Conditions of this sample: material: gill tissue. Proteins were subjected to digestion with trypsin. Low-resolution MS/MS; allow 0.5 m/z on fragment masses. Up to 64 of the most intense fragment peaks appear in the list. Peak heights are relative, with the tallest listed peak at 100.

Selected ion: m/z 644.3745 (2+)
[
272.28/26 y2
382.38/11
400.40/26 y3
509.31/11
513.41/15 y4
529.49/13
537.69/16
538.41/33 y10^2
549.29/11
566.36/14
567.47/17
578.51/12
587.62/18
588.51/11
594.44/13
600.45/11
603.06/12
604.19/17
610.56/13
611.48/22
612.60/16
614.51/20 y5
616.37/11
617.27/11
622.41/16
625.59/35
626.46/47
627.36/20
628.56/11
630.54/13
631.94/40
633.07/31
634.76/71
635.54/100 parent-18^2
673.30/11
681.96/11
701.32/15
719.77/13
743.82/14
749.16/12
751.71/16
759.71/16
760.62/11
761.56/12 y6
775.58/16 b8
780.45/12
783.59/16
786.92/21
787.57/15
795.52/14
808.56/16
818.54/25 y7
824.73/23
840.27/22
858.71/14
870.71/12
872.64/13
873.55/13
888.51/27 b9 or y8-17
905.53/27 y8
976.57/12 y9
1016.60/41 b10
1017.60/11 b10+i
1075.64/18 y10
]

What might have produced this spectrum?
IVVASGFTLQPR (0.99)